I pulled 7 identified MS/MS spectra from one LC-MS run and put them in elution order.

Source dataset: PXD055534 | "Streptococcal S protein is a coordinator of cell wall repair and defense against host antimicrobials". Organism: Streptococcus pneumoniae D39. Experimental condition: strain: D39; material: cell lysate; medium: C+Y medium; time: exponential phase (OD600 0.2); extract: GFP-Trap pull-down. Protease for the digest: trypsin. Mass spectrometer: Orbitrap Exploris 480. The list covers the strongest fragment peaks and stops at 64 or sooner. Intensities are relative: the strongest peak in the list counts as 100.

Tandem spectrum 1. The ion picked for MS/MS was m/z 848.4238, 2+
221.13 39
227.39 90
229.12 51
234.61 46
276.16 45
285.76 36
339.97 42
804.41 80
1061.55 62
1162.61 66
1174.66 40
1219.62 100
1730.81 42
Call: IDTFGTGTVAESQLEK, probable, 90%
Explained peaks: 229.12 = b2 | 276.16 = y2 | 804.41 = y7 | 1061.55 = y10 | 1219.62 = y12

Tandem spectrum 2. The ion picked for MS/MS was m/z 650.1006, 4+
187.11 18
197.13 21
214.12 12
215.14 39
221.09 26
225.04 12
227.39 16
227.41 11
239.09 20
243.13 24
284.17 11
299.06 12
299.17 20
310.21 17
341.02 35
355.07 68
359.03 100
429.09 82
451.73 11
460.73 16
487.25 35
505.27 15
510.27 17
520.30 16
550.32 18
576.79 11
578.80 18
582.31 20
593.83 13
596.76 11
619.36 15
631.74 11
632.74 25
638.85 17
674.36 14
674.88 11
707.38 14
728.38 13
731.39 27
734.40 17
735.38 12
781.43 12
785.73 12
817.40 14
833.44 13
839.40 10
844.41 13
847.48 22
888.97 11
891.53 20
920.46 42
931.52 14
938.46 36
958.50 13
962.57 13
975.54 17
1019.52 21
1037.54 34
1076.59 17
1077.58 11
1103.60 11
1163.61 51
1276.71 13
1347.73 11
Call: VSGGLHGVGSSVVNALSTQLDVHVHK, secure, 99%
Explained peaks: 187.11 = b2 | 214.12 = int(GVG) | 284.17 = y2 | 299.17 = int(NAL) | 460.73 = b11-18^2+ | 510.27 = b12-18^2+ | 520.30 = y4 | 582.31 = y10^2+ | 619.36 = y5 | 638.85 = y11^2+ | 674.36 = y12^2+ | 707.38 = b8 | 731.39 = y13^2+ | 734.40 = y6 | 833.44 = y25^3+ | 847.48 = y7 | 920.46 = b11-18 | 938.46 = b11 | 958.50 = y8-17 | 975.54 = y8 | 1019.52 = b12-18 | 1037.54 = b12 | 1076.59 = y9 | 1163.61 = y10 | 1276.71 = y11 | 1347.73 = y12

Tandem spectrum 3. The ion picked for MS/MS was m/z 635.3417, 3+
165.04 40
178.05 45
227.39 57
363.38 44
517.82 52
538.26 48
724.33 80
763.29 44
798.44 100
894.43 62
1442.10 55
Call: KVQEALEIVGLADYAER, probable, 90%
Explained peaks: 538.26 = y4 | 724.33 = y6 | 798.44 = b7 | 894.43 = y8

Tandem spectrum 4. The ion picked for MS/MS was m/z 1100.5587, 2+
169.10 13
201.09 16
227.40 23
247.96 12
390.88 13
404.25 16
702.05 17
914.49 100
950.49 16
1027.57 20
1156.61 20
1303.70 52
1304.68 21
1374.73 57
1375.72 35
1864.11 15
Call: AEETGGPALAFELPNGEIVTGK, probable, 90%
Explained peaks: 169.10 = int(PA) | 201.09 = b2 | 404.25 = y4 | 914.49 = y9 | 1027.57 = y10 | 1156.61 = y11 | 1303.70 = y12 | 1374.73 = y13

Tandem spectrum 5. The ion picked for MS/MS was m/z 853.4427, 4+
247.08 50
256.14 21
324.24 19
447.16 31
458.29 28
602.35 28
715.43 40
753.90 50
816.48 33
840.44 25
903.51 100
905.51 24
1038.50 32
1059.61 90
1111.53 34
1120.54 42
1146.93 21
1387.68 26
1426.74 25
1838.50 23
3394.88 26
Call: DMEAILSHVEEVKNHTELYIGVSTLENLVK, probable, 90%
Explained peaks: 247.08 = b2 | 447.16 = b4 | 602.35 = y5 | 715.43 = y6 | 816.48 = y7 | 903.51 = y8 | 1038.50 = b18^2+ | 1059.61 = y10 | 1111.53 = b19-17^2+

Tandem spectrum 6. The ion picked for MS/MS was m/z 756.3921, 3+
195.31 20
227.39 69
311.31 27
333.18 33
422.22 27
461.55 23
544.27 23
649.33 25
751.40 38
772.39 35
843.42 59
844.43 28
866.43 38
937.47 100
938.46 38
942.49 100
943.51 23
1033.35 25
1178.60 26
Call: KDSAAAVEAVFAAVADYLAAGEK, probable, 90%
Explained peaks: 333.18 = y3 | 422.22 = b9^2+ | 544.27 = b6 | 751.40 = y7 | 772.39 = b8 | 843.42 = b9 | 866.43 = y8 | 937.47 = y9 | 942.49 = b10 | 1178.60 = y12

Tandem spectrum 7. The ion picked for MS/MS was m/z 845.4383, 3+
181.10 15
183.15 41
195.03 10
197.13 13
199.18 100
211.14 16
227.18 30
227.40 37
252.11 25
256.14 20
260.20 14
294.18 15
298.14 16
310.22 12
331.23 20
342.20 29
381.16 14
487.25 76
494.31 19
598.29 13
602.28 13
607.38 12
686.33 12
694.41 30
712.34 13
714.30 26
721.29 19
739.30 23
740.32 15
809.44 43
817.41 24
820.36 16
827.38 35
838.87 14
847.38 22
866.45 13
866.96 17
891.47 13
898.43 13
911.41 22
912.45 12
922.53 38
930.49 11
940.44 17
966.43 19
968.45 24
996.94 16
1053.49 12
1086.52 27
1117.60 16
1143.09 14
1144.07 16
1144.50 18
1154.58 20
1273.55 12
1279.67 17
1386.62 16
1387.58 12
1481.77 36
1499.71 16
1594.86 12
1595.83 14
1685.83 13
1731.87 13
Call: ILDAFGWHIAMDELIDSLYALK, secure, 99%
Explained peaks: 199.18 = a2 | 227.18 = b2 | 260.20 = y2 | 331.23 = y3 | 342.20 = b3 | 607.38 = y5 | 694.41 = y6 | 809.44 = y7 | 866.45 = y15^2+ | 922.53 = y8 | 1154.58 = y20^2+ | 1279.67 = y11 | 1481.77 = y13 | 1499.71 = b13 | 1594.86 = y14 | 1731.87 = y15